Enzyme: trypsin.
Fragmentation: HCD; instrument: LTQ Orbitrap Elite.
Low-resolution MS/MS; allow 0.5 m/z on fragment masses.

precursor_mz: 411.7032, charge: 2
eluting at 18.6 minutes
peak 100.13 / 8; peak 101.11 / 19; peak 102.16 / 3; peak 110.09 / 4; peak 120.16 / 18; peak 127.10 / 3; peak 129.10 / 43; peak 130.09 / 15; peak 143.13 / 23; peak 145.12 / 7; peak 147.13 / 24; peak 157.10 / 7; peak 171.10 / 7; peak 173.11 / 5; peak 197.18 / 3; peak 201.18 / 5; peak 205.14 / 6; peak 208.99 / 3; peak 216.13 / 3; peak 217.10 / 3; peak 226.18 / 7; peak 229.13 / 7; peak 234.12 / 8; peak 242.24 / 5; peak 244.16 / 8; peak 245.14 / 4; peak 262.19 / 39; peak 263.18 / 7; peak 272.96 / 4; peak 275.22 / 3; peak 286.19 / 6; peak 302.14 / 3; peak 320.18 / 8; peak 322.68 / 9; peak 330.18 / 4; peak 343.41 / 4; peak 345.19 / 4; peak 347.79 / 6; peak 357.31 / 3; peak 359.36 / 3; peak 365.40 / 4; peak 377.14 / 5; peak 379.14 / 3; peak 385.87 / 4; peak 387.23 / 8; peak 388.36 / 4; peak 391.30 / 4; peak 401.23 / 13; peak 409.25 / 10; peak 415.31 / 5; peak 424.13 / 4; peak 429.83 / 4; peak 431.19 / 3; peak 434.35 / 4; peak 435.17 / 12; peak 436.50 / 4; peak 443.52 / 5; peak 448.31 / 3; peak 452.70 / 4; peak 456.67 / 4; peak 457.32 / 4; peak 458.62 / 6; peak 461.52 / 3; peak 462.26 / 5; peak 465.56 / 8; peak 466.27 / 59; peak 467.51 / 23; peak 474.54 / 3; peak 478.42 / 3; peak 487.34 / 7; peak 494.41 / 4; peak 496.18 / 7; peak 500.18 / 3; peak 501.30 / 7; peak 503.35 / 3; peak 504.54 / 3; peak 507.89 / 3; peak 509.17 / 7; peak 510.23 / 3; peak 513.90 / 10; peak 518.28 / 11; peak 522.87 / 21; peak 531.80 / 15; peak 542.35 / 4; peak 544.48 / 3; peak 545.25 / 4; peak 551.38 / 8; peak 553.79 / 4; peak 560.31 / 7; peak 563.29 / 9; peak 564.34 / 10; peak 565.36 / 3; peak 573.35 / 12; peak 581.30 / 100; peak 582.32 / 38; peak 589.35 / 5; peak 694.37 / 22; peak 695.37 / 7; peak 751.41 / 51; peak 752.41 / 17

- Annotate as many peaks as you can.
  101.11 -> a2, 120.16 -> imm(F), 129.10 -> b2, 147.13 -> y1, 242.24 -> b3, 244.16 -> y2-H2O, 262.19 -> y2, 357.31 -> b4, 409.25 -> y3, 466.27 -> y4, 563.29 -> y5-H2O, 581.30 -> y5, 582.32 -> y5+i, 694.37 -> y6, 695.37 -> y6+i, 751.41 -> y7, 752.41 -> y7+i

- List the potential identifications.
  AGIDGFDK
Chance of being right: 99%
Close rivals: none in contention